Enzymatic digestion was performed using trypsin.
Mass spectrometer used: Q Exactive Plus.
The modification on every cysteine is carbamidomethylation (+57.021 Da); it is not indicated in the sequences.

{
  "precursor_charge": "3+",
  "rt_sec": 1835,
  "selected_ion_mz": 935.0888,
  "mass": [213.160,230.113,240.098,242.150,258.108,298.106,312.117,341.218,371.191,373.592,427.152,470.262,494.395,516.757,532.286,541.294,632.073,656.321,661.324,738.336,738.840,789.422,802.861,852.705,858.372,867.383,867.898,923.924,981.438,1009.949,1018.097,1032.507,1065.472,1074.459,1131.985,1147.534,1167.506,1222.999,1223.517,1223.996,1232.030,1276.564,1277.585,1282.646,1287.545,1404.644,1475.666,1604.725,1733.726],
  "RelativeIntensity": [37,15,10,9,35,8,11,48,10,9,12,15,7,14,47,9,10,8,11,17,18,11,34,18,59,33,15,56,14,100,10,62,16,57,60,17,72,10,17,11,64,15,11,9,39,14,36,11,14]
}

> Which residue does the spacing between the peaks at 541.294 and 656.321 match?
The difference is 115.027, which corresponds to aspartate (D), residue mass 115.027.

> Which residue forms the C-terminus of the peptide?
R, arginine.

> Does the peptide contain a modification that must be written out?
No modifications to list.

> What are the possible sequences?
VLQEADEGDLEEAQEDGGEKEGQTAR, probability 0.99

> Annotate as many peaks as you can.
m/z 532.286: y5
m/z 661.324: y6
m/z 789.422: y7
m/z 1032.507: y10
m/z 516.757: y10^2+
m/z 1147.534: y11
m/z 1276.564: y12
m/z 1404.644: y13
m/z 1475.666: y14
m/z 738.336: y14^2+
m/z 1604.725: y15
m/z 802.861: y15^2+
m/z 1733.726: y16
m/z 867.383: y16^2+
m/z 923.924: y17^2+
m/z 981.438: y18^2+
m/z 1009.949: y19^2+
m/z 1074.459: y20^2+
m/z 1131.985: y21^2+
m/z 1167.506: y22^2+
m/z 1232.030: y23^2+
m/z 213.160: b2
m/z 341.218: b3
m/z 470.262: b4
m/z 541.294: b5
m/z 656.321: b6
m/z 858.372: y16-H2O^2+
m/z 1065.472: y20-H2O^2+
m/z 1222.999: y23-H2O^2+
m/z 1223.517: y23-NH3^2+
m/z 1287.545: y24-NH3^2+
m/z 230.113: int QT
m/z 240.098: int QE-H2O
m/z 242.150: int LQ
m/z 258.108: int QE
m/z 371.191: int LQE
m/z 738.840: y14^2+ isotope

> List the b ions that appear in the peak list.
b2, b3, b4, b5 and b6.

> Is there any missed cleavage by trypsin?
Missed sites: 1, after K20.

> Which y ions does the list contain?
y5, y6, y7, y10, y11, y12, y13, y14, y15, y16, y17, y18, y19, y20, y21, y22 and y23.

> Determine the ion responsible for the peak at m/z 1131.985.
m/z 1131.985: y21^2+, the last 21 residues (DEGDLEEAQEDGGEKEGQTAR), charge 2+.